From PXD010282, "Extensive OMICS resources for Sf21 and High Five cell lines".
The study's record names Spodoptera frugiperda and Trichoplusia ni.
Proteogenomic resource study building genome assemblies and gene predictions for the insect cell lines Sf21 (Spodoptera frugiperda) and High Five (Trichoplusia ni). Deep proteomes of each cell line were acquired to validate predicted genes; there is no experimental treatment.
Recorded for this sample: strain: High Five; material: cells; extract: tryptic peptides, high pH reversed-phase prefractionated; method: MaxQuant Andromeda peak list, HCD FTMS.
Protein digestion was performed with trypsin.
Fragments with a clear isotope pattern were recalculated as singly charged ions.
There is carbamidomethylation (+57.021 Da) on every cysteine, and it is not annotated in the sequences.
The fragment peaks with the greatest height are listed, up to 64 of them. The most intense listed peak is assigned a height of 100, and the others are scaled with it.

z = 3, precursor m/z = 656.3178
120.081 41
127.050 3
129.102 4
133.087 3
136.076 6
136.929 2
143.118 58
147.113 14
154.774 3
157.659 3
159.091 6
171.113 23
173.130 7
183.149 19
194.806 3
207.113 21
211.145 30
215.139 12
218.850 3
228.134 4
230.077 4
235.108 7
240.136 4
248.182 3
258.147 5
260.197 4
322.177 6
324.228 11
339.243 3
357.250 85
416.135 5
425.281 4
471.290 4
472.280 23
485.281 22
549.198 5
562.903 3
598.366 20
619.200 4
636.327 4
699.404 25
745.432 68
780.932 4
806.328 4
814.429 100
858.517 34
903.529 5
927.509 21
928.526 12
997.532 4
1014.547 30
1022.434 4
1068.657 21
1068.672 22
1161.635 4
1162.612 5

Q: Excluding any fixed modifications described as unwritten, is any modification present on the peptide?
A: None.

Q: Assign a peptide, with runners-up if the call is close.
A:
#1 GISFGNDDFSIDNLDPLK 0.99

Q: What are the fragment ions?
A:
ion	m/z
y1+	147.113
y2+	260.197
y3+	357.250
y4+	472.280
y6+	699.404
y7+	814.429
y8+	927.509
y9+	1014.547
b2+	171.113
b3+	258.147
b8+	806.328
y1-H2O+	129.102
y9-NH3+	997.532
b3-H2O+	240.136
b10-H2O+	1022.434
a2+	143.118
internal-PL-CO	183.149
internal-SF-CO	207.113
internal-PL	211.145
internal-NL	228.134
internal-ND	230.077
internal-SF	235.108
Imm-F	120.081

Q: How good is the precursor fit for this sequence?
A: Calculation gives m/z 656.3179, hence an error of -0.2 ppm.

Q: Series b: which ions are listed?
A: b2, b3 and b8.

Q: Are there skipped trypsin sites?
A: None present.

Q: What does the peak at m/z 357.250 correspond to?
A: m/z 357.250 is y3+: the last 3 residues (PLK), charge 1+.